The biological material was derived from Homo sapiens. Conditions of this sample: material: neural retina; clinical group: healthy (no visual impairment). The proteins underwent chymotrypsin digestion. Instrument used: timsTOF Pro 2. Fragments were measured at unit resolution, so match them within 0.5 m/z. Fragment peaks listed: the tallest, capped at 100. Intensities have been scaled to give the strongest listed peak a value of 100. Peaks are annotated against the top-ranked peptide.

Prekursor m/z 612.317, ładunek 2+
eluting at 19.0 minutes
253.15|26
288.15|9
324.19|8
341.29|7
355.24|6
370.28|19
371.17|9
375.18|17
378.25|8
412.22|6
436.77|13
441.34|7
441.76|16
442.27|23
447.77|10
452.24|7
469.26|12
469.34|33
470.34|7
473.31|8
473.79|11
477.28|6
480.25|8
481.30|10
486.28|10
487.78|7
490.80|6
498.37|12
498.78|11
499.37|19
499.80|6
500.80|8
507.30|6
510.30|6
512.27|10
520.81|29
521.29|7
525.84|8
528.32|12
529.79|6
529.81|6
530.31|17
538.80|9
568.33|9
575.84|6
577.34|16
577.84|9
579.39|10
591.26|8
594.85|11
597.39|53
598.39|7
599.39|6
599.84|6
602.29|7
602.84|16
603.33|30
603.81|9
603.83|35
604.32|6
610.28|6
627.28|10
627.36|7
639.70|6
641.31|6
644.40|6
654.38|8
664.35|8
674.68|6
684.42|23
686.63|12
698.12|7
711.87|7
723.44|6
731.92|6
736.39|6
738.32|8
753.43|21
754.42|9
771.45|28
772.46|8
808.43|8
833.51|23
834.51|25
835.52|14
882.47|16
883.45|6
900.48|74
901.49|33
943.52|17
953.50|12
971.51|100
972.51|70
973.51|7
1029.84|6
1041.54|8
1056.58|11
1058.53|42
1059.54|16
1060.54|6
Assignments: y2 at 253.15, y3 at 324.19, b3 at 370.28, a4 at 441.34, b4-NH3 at 452.24, b4 at 469.34, b4 13C at 470.34, b5-H2O at 579.39, b5 at 597.39, b5 13C at 598.39, p-H2O 2+ at 603.33, y6 at 627.28, b6 at 684.42, y7-NH3 at 738.32, b7-H2O at 753.43, b7 at 771.45, b7 13C at 772.46, b8-H2O at 882.47, b8 at 900.48, b8 13C at 901.49, a9 at 943.52, b9-H2O at 953.50, b9 at 971.51, b9 13C at 972.51, b10-NH3 at 1041.54, b10 at 1058.53, b10 13C at 1059.54
Assignment: KIQVQSSEASF (confidence 99%)
Molecular formula: C53H86N14O19
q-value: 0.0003
Protein: A-kinase anchor protein 12 (AKAP12, Q02952)
Location: 1409-1419
Taxon: Homo sapiens
Neutral mass: 1222.619 Da
Order taken from the database: K1-Q3